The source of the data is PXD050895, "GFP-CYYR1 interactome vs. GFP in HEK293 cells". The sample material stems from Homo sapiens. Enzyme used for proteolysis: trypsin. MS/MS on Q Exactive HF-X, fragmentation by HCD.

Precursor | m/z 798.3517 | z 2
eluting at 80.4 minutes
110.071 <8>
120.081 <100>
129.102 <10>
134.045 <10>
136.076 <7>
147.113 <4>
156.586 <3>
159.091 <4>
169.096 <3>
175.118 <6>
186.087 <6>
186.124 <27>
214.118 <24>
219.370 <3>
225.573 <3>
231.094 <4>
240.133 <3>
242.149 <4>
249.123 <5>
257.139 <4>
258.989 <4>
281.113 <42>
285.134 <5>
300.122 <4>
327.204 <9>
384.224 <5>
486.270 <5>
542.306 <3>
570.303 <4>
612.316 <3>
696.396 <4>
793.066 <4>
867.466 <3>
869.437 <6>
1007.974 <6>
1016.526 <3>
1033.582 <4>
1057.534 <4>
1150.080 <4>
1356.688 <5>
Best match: NVLGWQDANSTEFD
Confidence: 85%
Modifications: none; Precursor error: -0.7 ppm; Intensity explained: 64%; Backbone bonds with an ion: 6 of 13; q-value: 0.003; Protein match: CTP synthase 1 (CTPS1, P17812); Neutral mass: 1594.689 Da
Peaks accounted for: immonium F (120.081), y2 (281.113), a2 (186.124), b2 (214.118), y1 (134.045), b3 (327.204), internal AN (186.087), b4 (384.224), immonium W (159.091), b5 (570.303), a5 (542.306)